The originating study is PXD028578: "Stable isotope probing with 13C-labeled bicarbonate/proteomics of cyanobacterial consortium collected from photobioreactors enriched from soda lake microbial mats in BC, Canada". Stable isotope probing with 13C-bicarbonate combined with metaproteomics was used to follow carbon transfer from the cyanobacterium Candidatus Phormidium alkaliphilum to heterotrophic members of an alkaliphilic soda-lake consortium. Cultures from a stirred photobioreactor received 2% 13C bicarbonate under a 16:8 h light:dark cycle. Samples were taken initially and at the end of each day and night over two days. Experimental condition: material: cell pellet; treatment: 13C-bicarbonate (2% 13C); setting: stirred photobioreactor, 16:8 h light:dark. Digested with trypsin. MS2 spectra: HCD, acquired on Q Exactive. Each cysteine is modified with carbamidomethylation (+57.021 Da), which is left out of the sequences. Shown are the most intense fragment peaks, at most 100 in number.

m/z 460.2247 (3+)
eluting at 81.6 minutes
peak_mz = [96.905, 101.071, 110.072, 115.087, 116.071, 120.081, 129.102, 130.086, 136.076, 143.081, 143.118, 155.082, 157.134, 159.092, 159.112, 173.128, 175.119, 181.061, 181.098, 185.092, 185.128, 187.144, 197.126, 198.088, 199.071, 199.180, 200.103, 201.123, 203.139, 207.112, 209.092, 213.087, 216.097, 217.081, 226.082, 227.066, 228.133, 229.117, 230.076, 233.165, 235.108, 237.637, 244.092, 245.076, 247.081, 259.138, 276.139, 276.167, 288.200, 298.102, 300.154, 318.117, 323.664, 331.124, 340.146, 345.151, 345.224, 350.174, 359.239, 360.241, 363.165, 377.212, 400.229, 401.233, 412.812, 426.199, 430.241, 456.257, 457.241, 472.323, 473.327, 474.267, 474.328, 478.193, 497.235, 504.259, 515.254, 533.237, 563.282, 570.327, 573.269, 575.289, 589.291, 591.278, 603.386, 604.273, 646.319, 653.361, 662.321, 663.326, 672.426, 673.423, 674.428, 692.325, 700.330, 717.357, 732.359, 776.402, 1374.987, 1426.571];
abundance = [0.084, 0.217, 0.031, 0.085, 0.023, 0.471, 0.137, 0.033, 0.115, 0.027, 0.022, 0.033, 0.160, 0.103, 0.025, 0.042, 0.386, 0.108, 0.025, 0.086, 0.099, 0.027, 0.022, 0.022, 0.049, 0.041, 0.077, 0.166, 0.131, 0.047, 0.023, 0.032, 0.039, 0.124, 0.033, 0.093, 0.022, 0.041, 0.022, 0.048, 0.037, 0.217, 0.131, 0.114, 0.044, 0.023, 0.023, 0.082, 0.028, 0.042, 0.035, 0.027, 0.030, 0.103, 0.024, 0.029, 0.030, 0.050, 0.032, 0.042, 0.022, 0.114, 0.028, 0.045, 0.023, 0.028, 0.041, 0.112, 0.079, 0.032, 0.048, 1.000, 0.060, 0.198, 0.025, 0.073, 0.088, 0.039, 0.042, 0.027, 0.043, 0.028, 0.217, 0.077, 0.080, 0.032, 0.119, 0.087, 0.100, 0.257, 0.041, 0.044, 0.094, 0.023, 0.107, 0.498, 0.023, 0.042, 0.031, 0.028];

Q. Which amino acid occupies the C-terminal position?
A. Arginine (R).

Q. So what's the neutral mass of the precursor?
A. That works out to 1377.652 Da: (m/z − 1.00728) × 3.

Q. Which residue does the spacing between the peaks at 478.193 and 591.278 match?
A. A gap of 113.085 fits leucine or isoleucine (L/I), residue mass 113.084.

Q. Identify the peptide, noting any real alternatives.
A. FSQDLAQDPTTR (firm, 99%)

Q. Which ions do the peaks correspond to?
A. y(4) 474.267, y(6) 717.357, immonium F 120.081, y(1) 175.119, immonium Q 101.071, y(4)++ 237.637, y(5) 589.291, b(4) 478.193, internal-DL-CO 201.123, internal-LA-CO 157.134, internal-QD 244.092, y(3) 377.212, y(4)-H2O 456.257, y(6)-NH3 700.330, internal-SQD 331.124, b(6) 662.321, internal-LA 185.128, internal-DP-CO 185.092, y(2) 276.167, y(4)-NH3 457.241, internal-AQ 200.103, b(5) 591.278, y(6)-H2O++ 350.174, a(2) 207.112, b(5)-H2O 573.269, a(5) 563.282, internal-DL 229.117, internal-SQ 216.097, b(2) 235.108, internal-DLA 300.154, internal-DP 213.087, b(3)-H2O 345.151, y(2)-NH3 259.138, internal-SQ-H2O 198.088, b(3) 363.165

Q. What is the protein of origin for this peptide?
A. Photosystem I P700 chlorophyll a apoprotein A2 (psaB, K9VGE0, Phormidium nigroviride), residues 8 to 19; the same sequence is also encoded elsewhere (other genes: 1).

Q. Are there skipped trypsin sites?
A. No missed sites.

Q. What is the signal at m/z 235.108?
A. That's b(2) at m/z 235.108, in other words the first 2 residues (FS), charge 1+.

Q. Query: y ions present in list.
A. y1, y2, y3, y4, y5 and y6.